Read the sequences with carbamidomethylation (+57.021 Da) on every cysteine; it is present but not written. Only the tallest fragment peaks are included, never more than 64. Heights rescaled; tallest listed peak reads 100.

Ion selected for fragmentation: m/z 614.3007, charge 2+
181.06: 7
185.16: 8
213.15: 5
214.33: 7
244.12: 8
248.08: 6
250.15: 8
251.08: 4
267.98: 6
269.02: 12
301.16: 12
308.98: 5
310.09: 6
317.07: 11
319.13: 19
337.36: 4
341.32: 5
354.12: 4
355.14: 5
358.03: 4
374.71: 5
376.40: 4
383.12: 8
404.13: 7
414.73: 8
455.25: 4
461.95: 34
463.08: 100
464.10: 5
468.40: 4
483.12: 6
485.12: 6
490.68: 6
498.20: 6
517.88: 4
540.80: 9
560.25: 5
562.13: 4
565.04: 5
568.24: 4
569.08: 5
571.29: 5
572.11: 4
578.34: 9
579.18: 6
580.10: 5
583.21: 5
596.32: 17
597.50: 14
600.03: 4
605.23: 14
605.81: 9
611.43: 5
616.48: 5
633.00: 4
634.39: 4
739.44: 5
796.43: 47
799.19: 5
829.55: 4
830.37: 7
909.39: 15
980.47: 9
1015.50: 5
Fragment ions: 796.43: y7, 319.13: b3, 909.39: y8, 605.23: p-H2O 2+, 301.16: b3-H2O, 980.47: y9, 383.12: y3, 404.13: a4, 498.20: y4, 248.08: b2, 739.44: y6
Candidate: CSAIGQLDHAR
Assignment confidence: 0.99
Modifications: only the fixed ones
Chemical formula: C49H82N18O17S
Theoretical neutral mass: 1226.5826 Da
Intensity explained: 25%
Bonds covered: 6 of 10
Organism: Mus musculus
Measured neutral mass: 1226.587 Da
Termini: one end was not made by the enzyme

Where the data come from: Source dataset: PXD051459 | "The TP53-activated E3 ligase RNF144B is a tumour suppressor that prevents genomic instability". Organism(s): Mus musculus. Recorded for this sample: material: oncogene-expressing (E1A, HRas G12V) mouse embryonic fibroblasts; genotype: control shRNA (Renilla); medium: DMEM with 10% FBS. The proteins were cleaved with trypsin. MS instrument: Orbitrap Eclipse | fragmentation: HCD. Expect fragment mass errors of up to 0.5 m/z.